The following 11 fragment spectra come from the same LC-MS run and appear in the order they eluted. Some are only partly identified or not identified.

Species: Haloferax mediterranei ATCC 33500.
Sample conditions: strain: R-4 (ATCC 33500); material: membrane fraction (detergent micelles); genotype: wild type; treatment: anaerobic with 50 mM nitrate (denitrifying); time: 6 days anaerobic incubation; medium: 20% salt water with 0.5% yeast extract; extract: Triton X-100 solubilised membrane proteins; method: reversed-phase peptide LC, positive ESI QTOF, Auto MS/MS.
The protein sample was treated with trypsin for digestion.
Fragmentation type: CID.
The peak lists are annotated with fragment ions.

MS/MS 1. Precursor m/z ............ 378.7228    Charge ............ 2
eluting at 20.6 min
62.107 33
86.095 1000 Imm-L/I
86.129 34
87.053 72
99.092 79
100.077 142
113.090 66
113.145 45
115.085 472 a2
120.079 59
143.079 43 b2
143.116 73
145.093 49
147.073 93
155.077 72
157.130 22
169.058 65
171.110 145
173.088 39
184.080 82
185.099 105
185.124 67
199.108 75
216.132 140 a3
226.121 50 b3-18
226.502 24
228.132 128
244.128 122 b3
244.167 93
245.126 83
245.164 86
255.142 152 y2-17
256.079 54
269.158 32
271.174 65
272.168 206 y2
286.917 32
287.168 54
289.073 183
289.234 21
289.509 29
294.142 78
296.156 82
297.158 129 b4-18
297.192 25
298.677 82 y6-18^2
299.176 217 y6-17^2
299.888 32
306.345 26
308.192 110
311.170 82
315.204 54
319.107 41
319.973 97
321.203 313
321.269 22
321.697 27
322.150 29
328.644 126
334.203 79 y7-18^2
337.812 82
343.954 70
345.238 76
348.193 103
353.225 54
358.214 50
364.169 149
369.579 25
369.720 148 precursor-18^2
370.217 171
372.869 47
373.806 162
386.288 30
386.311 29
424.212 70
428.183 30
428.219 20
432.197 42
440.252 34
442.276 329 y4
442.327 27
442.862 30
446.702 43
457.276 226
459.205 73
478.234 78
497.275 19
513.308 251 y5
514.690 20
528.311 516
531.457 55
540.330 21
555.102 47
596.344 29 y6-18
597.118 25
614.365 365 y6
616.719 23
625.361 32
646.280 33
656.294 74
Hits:
  AATAGIPR, probability 40%

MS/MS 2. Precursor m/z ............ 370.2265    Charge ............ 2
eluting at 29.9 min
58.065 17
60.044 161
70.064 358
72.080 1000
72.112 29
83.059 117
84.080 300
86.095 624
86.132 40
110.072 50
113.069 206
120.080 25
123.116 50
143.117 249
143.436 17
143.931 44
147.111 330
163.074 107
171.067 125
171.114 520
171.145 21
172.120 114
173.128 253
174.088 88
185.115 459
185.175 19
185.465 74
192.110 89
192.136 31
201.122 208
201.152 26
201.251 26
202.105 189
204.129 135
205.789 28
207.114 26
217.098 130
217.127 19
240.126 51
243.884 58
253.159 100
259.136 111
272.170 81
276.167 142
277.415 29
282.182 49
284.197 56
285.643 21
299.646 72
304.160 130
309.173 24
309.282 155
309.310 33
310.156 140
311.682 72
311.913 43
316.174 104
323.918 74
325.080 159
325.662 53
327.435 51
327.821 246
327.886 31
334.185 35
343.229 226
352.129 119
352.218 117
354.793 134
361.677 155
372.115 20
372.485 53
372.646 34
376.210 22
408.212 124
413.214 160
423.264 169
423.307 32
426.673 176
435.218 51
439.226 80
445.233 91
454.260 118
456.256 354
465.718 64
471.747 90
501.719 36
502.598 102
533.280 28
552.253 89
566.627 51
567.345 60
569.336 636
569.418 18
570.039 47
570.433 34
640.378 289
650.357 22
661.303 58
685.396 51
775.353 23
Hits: no reliable match

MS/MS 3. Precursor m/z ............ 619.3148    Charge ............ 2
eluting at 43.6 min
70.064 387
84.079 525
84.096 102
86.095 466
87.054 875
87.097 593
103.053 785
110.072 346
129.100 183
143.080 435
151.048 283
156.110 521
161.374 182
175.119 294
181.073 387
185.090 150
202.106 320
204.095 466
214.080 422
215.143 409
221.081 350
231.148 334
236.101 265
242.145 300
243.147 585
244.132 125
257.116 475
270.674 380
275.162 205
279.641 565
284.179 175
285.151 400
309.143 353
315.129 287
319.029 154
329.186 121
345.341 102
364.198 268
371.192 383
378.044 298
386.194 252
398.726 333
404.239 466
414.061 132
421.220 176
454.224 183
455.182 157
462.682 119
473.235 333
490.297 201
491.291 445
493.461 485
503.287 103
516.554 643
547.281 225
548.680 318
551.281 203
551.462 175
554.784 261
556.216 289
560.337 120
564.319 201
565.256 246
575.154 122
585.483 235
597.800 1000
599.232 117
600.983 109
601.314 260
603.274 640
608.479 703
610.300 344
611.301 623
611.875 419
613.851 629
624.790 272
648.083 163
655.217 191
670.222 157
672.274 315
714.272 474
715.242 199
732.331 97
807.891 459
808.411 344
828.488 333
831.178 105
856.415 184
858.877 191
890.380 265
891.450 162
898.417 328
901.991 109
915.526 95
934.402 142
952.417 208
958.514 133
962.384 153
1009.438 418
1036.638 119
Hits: unidentified

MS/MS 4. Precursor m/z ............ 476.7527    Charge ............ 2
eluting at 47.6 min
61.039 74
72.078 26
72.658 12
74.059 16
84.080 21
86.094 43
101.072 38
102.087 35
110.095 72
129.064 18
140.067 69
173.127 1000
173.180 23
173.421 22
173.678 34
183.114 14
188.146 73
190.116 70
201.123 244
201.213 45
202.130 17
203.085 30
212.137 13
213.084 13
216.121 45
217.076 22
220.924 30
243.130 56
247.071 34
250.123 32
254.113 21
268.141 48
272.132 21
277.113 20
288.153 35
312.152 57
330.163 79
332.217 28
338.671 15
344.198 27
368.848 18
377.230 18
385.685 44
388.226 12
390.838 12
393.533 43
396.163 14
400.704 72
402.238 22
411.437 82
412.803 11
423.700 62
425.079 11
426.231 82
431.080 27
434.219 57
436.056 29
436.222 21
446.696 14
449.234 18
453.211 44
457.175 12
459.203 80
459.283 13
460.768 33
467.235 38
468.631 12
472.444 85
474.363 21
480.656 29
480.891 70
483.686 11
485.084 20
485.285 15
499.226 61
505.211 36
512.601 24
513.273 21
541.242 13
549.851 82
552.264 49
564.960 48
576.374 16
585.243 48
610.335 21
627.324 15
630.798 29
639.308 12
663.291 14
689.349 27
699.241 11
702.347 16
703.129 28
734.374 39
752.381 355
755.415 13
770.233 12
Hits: unidentified

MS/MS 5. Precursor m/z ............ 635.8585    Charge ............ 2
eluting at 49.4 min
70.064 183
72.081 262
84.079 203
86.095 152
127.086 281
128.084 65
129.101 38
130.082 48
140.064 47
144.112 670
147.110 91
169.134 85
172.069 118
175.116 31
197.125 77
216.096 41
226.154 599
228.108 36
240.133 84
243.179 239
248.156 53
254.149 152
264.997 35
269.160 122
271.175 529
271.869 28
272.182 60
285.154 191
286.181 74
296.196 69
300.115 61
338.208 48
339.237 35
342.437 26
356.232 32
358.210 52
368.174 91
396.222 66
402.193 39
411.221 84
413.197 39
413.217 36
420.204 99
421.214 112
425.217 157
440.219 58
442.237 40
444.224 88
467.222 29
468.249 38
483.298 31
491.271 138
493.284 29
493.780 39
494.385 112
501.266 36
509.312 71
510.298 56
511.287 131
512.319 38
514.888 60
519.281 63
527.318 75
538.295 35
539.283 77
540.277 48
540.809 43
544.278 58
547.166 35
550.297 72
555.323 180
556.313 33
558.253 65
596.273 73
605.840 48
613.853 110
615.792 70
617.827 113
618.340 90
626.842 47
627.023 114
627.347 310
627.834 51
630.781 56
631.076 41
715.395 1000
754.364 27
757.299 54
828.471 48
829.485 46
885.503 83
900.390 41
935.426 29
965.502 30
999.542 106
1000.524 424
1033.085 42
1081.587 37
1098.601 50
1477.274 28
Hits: no peptide assigned

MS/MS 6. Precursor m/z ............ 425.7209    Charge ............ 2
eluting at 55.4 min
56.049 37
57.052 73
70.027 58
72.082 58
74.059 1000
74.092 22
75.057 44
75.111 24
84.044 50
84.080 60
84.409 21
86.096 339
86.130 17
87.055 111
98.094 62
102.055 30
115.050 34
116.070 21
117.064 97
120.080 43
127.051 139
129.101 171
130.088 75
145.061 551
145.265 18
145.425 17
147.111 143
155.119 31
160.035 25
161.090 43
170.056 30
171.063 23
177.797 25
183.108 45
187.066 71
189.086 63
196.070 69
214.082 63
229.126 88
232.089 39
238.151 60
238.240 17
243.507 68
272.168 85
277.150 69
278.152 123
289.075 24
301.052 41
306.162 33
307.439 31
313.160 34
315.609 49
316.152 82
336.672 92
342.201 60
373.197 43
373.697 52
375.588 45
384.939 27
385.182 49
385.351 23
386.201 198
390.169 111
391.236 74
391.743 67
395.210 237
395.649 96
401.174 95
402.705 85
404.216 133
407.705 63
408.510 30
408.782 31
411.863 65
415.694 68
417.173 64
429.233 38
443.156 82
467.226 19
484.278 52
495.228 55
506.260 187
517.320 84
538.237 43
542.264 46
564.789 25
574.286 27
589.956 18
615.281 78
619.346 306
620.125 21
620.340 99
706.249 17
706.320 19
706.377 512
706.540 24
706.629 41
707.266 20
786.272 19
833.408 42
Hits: none found

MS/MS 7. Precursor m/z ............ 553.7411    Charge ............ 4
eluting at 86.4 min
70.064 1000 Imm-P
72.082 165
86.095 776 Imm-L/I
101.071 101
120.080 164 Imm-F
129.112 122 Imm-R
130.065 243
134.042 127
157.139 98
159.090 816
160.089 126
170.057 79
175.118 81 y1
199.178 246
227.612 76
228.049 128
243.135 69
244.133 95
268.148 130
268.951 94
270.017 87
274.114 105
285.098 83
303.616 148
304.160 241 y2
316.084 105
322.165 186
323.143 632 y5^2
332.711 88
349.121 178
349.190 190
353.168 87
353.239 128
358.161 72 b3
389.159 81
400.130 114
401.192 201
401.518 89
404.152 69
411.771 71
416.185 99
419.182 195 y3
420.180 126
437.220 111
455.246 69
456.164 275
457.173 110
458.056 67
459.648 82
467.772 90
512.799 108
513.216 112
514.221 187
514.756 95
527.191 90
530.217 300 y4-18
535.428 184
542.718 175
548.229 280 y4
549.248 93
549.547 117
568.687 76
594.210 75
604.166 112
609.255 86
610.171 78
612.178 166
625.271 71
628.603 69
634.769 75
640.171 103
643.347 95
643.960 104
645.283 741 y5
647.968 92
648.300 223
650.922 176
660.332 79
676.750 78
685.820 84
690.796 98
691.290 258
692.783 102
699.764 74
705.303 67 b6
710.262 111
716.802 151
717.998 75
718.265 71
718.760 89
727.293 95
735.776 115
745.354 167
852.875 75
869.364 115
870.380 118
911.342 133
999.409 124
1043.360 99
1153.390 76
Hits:
  DELEAFAEEGFESIPEDER, probability 90%

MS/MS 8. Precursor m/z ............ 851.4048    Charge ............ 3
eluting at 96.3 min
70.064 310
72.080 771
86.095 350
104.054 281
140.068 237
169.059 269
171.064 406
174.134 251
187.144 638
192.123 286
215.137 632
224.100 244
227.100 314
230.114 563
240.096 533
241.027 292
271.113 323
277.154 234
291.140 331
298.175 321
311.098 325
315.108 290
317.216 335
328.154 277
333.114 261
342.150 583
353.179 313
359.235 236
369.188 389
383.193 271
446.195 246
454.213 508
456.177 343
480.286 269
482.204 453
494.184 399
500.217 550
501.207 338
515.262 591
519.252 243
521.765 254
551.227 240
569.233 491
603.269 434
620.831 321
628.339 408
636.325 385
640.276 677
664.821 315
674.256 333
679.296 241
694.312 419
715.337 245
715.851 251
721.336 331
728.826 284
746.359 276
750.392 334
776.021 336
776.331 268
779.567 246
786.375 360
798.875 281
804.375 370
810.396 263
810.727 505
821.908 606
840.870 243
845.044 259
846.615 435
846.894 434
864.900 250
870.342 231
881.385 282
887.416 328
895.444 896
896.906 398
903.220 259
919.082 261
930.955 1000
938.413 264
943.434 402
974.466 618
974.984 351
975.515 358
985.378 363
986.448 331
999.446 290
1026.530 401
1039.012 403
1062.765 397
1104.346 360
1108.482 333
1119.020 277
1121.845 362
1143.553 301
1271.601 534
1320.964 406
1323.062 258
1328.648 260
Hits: unidentified

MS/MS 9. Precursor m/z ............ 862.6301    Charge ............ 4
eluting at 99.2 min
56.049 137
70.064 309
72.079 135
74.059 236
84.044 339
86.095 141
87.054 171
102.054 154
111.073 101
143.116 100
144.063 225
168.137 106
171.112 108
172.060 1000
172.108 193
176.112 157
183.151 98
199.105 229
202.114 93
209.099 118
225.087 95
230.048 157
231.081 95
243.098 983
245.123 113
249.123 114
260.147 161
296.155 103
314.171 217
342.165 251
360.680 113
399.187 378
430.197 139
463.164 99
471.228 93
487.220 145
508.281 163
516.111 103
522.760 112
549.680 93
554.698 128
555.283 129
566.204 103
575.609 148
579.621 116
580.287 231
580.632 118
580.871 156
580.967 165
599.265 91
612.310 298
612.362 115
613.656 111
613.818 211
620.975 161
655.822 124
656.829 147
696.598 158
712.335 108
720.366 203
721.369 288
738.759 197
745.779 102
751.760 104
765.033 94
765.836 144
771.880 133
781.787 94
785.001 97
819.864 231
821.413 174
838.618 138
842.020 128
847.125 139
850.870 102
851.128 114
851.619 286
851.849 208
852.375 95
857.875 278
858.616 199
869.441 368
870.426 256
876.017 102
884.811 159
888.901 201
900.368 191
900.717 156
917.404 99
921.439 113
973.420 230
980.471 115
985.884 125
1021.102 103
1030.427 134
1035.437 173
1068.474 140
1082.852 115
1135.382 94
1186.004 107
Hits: no confident match

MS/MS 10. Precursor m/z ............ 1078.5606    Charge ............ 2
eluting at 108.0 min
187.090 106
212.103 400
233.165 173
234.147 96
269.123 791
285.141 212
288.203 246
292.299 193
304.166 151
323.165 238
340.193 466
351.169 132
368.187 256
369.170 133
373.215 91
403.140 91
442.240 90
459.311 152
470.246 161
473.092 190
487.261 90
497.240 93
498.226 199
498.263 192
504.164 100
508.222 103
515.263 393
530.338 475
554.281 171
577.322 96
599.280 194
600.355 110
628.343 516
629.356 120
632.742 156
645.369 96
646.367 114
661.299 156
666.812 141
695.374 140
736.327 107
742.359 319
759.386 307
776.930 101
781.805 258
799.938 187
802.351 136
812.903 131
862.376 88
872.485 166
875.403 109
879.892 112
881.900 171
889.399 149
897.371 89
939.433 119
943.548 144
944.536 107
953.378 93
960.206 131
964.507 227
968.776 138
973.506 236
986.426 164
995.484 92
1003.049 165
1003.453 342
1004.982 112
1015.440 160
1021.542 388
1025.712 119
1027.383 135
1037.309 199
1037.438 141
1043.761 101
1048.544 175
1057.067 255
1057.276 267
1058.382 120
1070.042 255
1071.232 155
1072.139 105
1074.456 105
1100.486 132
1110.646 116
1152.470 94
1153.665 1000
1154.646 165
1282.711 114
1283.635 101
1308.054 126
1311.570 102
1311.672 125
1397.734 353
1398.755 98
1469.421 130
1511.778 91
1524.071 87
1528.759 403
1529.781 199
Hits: unassigned

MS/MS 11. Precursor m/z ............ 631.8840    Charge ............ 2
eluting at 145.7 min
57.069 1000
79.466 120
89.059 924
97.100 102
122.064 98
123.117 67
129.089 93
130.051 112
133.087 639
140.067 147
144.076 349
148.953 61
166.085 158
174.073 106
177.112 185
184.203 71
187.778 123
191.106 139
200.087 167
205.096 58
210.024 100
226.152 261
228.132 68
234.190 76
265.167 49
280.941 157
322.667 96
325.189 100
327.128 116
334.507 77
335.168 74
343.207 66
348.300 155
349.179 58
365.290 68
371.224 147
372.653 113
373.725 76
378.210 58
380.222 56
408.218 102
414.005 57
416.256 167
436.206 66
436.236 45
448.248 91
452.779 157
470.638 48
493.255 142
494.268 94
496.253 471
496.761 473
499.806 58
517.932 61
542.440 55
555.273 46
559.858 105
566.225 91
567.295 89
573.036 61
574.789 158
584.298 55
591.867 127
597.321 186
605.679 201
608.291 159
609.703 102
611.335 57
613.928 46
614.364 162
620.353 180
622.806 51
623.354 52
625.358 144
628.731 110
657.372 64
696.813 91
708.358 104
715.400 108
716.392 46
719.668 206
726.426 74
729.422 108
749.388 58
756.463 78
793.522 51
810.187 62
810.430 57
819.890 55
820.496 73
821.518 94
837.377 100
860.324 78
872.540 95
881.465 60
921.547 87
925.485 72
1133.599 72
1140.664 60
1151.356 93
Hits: no peptide assigned